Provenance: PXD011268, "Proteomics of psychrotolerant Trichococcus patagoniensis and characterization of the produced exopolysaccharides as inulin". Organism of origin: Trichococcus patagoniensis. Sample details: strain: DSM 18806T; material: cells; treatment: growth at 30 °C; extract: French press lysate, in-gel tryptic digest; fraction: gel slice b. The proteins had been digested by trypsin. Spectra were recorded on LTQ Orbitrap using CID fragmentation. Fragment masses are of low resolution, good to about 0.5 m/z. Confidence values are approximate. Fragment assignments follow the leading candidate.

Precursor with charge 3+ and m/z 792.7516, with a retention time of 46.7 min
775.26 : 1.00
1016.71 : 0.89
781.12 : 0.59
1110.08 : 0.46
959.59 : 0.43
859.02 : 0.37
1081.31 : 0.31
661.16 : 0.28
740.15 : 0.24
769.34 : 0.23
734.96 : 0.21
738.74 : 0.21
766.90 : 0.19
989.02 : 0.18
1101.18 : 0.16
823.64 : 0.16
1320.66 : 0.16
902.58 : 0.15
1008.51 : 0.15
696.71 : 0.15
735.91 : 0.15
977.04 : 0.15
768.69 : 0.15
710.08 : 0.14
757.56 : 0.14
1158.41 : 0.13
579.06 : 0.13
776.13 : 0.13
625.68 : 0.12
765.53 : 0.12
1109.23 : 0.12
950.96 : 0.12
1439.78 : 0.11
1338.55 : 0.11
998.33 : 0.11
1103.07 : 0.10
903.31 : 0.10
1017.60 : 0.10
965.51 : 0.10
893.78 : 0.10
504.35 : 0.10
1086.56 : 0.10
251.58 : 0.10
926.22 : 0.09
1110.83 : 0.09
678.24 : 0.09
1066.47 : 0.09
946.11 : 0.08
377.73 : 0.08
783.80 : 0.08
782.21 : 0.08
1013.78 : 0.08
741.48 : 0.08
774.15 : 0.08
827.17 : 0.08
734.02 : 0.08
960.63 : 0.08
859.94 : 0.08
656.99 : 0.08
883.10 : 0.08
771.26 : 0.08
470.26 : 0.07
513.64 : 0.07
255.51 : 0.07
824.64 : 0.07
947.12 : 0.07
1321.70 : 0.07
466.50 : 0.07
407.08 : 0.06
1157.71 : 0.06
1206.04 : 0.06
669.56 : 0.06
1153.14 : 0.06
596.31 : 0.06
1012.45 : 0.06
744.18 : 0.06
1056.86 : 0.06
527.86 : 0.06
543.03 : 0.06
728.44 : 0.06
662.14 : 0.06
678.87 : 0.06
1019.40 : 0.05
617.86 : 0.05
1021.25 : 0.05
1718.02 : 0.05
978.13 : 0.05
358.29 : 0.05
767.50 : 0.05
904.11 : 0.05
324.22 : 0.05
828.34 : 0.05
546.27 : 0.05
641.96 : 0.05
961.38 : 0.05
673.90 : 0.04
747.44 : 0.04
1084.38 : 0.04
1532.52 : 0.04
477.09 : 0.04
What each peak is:
625.68 → y(11)++
1320.66 → y(12)+
661.16 → y(12)++
766.90 → y(14)++
823.64 → y(15)++
859.02 → y(16)++
902.58 → y(17)++
959.59 → y(18)++
1016.71 → y(19)++
678.24 → y(19)+++
1081.31 → y(20)++
1110.08 → y(21)++
740.15 → y(21)+++
1153.14 → y(22)++
769.34 → y(22)+++
1066.47 → b(21)++
1321.70 → y(12)+ 13C
Sequence: ASGENNSAILVAAFFNKEGIPAR
Probability: 99%
Mods: none; Formula: C105H166N30O33; Precursor mass error: +4.0 ppm; Bonds covered: 12 of 22; Protein's organism: Trichococcus patagoniensis